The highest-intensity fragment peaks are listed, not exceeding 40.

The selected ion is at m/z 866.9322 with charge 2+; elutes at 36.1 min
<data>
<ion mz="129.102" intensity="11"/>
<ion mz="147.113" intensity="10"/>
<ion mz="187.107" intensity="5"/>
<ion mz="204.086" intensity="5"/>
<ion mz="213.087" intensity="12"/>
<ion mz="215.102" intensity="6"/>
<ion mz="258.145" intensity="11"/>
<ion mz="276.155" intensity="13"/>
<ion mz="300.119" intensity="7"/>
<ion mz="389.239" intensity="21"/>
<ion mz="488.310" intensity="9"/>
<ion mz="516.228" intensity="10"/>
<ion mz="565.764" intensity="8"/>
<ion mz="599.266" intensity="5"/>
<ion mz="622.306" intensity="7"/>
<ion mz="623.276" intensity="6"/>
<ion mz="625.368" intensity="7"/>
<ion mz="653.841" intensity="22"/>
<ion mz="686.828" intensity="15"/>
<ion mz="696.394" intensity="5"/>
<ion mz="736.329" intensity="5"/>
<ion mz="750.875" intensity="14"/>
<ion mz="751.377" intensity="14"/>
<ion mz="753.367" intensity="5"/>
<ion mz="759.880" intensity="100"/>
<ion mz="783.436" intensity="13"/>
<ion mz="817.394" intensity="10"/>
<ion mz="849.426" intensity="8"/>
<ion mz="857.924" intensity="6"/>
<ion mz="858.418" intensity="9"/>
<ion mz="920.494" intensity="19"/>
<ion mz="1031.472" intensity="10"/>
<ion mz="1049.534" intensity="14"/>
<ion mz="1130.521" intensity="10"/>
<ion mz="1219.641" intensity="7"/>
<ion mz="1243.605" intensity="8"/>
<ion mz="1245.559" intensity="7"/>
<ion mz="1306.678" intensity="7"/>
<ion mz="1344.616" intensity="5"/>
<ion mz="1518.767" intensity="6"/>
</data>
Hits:
  VDPDSGLEHSAHVLEK, 0.99
Molecular formula: C74H117N21O27
Precursor error: +4.1 ppm
Share of listed intensity explained: 79%
Cleavages seen: 12 of 15
Protein's organism: Homo sapiens
Cleavage: one end was not made by the enzyme
Order not fixed by the main ion series: P3-D4, G6-L7, S10-A11
Matched peaks: y14²⁺ (759.880); y12²⁺ (653.841); y3 (389.239); y8 (920.494); y14-H2O²⁺ M+1 (751.377); y9 (1049.534); y14-H2O²⁺ (750.875); y2 (276.155); y7 (783.436); int(DP) (213.087); y1-H2O (129.102); y2-H2O (258.145); y1 (147.113); y15²⁺ (817.394); y4 (488.310); precursor-NH3²⁺ (858.418); y12 (1306.678); b12 (1245.559); y11 (1219.641); y5 (625.368); int(PDS) (300.119); b12²⁺ (623.276); b2 (215.102); precursor-H2O²⁺ (857.924); b13 (1344.616); int(PDSGLE) (599.266); a2 (187.107)

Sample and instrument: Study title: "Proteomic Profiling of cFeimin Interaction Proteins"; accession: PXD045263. The sample is from Homo sapiens. Sample details: strain: HSkMC; material: skeletal muscle cells; genotype: overexpression of Flag-tagged cFeimin; treatment: adenoviral infection; bait Flag-cFeimin; time: 48 h differentiation; extract: anti-Flag (DYKDDDK) agarose pull-down; fraction: gel region 75-150 kDa. Proteolysis: trypsin. Peptides were fragmented with HCD and the spectra were recorded on Orbitrap Fusion.